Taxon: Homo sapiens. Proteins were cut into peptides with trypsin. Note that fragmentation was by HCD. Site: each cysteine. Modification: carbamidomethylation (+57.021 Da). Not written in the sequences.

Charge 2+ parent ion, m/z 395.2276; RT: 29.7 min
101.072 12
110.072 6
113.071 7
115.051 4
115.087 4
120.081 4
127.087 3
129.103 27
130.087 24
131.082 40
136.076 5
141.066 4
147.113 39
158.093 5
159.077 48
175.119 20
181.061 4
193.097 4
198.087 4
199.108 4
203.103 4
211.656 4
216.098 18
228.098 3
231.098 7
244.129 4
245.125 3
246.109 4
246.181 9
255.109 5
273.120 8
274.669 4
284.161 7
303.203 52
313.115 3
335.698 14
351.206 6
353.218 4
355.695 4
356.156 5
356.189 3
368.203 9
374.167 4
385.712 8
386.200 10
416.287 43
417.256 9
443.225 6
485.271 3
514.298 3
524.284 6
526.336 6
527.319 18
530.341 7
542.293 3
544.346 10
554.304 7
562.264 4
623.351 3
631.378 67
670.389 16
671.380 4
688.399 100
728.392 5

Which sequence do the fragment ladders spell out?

Precursor record: m/z 395.2276 | charge 2+ | neutral mass 788.441 Da.

y ions in order from the C-terminus, measured from water plus a proton (19.018):
y1 147.113: +128.095 = K
y2 246.181: +99.068 = V
y3 303.203: +57.022 = G
y4 416.287: +113.084 = L/I
y5 544.346: +128.059 = Q
y6 631.378: +87.032 = S
y7 688.399: +57.021 = G
Between the last y ion and the whole peptide (MH+): 101.05 = T

b-ion ladder, read starting at the N-terminus, from a single proton (1.007):
b2 159.077: +158.070 = possibly A + S, or G + T
b3 246.109: +87.032 = S
b4 374.167: +128.058 = Q

Result: TGSQIGVK, 788.439 Da (calculated). The steps do not tell L from I, so the letters chosen there are not shown by the ladders.

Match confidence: near certain
Fragment annotation:
101.07,imm Q
129.10,y(1)-H2O
130.09,y(1)-NH3
131.08,a(2)
141.07,b(2)-H2O
147.11,y(1)
159.08,b(2)
198.09,SQ-H2O internal
216.10,SQ internal
228.10,b(3)-H2O
246.11,b(3)
246.18,y(2)
255.11,GSQ-H2O internal
273.12,GSQ internal
303.20,y(3)
335.70,y(7)-H2O(2+)
356.16,b(4)-H2O
374.17,b(4)
416.29,y(4)
527.32,y(5)-NH3
544.35,y(5)
631.38,y(6)
670.39,y(7)-H2O
671.38,y(7)-NH3
688.40,y(7)